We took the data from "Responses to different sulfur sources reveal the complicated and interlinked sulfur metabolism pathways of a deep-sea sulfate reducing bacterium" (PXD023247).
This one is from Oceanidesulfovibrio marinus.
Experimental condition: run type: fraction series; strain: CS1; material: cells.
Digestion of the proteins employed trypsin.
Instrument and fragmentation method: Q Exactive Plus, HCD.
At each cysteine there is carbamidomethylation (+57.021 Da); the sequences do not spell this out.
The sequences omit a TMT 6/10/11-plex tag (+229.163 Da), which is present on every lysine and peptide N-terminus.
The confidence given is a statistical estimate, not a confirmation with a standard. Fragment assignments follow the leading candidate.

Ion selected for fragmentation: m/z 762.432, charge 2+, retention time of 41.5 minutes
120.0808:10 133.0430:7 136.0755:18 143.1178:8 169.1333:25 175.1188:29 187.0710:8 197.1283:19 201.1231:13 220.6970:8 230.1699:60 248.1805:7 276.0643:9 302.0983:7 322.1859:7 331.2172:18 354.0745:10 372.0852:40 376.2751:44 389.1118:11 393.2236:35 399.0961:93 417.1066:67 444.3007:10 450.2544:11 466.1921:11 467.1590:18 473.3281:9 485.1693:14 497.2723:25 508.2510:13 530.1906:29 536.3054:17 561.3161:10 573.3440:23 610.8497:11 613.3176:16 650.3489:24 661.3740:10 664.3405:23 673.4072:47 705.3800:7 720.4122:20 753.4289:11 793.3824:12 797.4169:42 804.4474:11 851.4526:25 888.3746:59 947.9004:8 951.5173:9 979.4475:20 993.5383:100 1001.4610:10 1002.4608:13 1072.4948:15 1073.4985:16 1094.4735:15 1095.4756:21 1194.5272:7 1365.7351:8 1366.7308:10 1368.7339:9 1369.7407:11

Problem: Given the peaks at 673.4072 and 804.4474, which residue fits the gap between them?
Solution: Taking the difference yields 131.0402, in agreement with methionine (M), residue mass 131.0405.

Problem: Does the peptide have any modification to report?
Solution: Modifications to report: none.

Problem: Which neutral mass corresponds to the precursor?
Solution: Applying (m/z − 1.00728) × 2 yields 1522.849 Da.

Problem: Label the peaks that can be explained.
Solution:
- y1, 376.28
- y4, 673.41
- y5, 804.45
- y6, 951.52
- b1, 331.22
- b2, 444.30
- b3, 573.34
- b4, 720.41
- b5, 851.45
- precursor-H2O²⁺, 753.43
- Imm-F, 120.08
- cleaved tag, 230.17

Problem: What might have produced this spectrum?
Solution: TLEFMPAEK
How sure: 0.99

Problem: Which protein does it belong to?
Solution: Bifunctional (P)ppGpp synthetase/guanosine-3',5'-bis(Diphosphate) 3'-pyrophosphohydrolase (DQK91_13340, A0A6P1ZEZ1), residues 146 to 154.

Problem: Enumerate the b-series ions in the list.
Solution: b1, b2, b3, b4 and b5.